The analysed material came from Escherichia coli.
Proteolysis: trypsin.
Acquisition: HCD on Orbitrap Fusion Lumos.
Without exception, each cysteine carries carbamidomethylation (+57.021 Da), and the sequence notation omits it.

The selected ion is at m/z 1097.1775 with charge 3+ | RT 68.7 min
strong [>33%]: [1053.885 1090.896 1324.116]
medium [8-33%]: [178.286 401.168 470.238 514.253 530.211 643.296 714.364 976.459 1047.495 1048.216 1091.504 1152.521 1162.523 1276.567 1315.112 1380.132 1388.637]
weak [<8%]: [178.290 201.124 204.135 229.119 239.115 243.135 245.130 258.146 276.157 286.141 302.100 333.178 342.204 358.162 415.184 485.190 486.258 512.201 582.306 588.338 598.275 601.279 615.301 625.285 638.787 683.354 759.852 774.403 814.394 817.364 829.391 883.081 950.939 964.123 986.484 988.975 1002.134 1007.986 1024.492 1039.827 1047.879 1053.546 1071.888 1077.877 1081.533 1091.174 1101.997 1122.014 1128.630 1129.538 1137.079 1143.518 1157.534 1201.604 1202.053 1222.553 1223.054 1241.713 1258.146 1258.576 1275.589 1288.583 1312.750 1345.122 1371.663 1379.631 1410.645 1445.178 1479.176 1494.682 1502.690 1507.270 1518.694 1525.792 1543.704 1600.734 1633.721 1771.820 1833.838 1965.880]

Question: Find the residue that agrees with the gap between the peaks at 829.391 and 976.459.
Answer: The match is phenylalanine (F): gap 147.068, residue mass 147.068.

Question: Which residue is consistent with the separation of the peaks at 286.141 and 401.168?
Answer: Measured gap 115.027 versus residue mass 115.027: a match to aspartate (D).

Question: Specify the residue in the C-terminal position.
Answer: K (lysine).

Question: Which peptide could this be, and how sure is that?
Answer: GDIDLEPFVTHTMSLDEINDAFDLMHEGK (prob. 99%)

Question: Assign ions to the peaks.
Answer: {"internal-VT": 201.124, "y2": 204.135, "internal-DI": 229.119, "internal-TH": 239.115, "internal-LE": 243.135, "internal-PF": 245.130, "a3": 258.146, "b3": 286.141, "y3": 333.178, "internal-IDL": 342.204, "internal-DLE": 358.162, "b4": 401.168, "y4": 470.238, "a5": 486.258, "b5": 514.253, "internal-PFVTH": 582.306, "y5": 601.279, "a6": 615.301, "b6-18": 625.285, "y11^2": 638.787, "b6": 643.296, "internal-PFVTHT": 683.354, "y6": 714.364, "y13^2": 759.852, "y14^2": 817.364, "y7": 829.391, "b17^2": 950.939, "y8": 976.459, "b9": 986.484, "y26^3": 1002.134, "y27^3": 1039.827, "y9": 1047.495, "p-18^3": 1091.174, "p-17^3": 1091.504, "y19^2": 1101.997, "b20^2": 1122.014, "y20-18^2": 1143.518, "y20^2": 1152.521, "b21^2": 1157.534, "y10": 1162.523, "y21^2": 1202.053, "b22-17^2": 1222.553, "b22-17^2 iso1": 1223.054, "y22^2": 1275.589, "y11": 1276.567, "b23^2": 1288.583, "y23-18^2": 1315.112, "y23^2": 1324.116, "b24^2": 1345.122, "y24-18^2": 1379.631, "y24-17^2": 1380.132, "y24^2": 1388.637, "b25^2": 1410.645, "y25^2": 1445.178, "b26^2": 1479.176, "y26^2": 1502.690, "y13": 1518.694, "b14": 1543.704, "y14": 1633.721, "b16": 1771.820, "y16": 1833.838}